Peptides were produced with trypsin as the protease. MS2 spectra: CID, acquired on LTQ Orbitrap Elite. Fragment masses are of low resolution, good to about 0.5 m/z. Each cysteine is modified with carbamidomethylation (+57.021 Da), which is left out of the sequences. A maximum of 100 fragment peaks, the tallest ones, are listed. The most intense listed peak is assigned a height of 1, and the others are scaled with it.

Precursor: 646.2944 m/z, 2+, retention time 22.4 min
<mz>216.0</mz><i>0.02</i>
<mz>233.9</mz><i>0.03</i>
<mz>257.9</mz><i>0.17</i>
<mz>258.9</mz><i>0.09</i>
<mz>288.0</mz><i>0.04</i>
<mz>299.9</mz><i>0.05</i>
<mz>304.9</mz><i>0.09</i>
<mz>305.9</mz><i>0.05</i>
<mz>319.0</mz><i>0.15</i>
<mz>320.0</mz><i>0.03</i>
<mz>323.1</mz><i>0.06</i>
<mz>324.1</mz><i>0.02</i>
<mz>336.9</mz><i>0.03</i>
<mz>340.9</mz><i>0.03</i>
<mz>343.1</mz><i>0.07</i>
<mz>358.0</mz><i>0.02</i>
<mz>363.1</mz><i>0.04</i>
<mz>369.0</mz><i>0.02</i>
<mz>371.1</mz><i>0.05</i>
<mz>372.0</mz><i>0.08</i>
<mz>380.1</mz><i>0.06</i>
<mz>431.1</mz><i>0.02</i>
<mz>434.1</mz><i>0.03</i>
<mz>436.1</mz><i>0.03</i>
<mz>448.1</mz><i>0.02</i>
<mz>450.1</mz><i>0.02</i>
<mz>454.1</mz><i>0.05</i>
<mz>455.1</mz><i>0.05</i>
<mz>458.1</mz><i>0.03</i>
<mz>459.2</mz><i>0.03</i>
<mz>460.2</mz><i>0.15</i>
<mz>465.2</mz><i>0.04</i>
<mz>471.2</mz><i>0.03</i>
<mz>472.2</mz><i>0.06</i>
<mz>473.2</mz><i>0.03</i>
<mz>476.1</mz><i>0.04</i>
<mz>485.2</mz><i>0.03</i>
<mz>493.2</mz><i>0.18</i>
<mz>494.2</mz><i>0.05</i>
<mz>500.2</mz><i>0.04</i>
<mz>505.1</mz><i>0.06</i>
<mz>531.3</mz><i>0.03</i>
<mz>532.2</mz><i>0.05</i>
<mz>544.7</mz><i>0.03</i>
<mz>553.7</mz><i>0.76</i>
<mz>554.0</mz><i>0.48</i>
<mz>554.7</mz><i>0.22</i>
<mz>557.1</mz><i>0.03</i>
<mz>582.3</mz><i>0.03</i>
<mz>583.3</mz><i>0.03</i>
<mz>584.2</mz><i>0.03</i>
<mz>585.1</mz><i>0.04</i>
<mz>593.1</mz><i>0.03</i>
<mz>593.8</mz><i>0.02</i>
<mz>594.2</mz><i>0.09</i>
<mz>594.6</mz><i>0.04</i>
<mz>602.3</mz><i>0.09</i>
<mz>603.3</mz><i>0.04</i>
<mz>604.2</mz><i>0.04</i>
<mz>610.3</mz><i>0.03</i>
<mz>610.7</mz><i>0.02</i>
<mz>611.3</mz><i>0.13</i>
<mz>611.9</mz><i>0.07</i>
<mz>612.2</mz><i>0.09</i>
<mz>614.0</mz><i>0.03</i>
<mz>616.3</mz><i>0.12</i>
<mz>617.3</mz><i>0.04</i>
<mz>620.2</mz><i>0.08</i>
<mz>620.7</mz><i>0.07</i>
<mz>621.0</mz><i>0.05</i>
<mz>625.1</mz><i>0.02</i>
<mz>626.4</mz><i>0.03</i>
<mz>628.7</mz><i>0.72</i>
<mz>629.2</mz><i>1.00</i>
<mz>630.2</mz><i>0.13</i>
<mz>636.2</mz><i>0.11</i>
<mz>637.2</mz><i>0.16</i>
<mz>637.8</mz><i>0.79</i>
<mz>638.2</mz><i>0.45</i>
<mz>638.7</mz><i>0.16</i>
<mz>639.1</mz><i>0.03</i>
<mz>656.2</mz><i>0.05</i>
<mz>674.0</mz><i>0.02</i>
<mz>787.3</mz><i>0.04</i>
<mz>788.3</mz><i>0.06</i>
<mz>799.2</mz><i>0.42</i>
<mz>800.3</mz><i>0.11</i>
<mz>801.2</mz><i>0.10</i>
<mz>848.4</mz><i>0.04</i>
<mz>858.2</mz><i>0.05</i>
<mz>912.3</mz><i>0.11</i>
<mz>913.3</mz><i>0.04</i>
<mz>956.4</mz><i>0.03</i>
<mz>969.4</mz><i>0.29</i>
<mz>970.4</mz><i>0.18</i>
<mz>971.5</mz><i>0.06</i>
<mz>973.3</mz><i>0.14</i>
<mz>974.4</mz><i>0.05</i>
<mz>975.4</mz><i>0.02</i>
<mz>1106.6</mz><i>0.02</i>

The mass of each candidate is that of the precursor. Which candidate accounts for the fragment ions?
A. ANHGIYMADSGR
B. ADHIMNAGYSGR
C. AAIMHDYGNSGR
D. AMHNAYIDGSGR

A, that is, ANHGIYMADSGR. Ion matches (b and y): 18 for A, 9 for B, 5 for C and 7 for D.

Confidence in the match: 99%
Peaks accounted for: 304.9 b3-H2O; 319.0 y3; 323.1 b3; 363.1 b4-NH3; 380.1 b4; 434.1 y4; 465.2 a5; 476.1 b5-NH3; 493.2 b5; 494.2 b5 13C; 505.1 y5; 553.7 y10^2+; 636.2 y6; 637.2 p-H2O^2+; 656.2 b6; 787.3 b7; 799.2 y7; 800.3 y7 13C; 858.2 b8; 912.3 y8; 913.3 y8 13C; 956.4 b9-NH3; 969.4 y9; 970.4 y9 13C; 973.3 b9; 974.4 b9 13C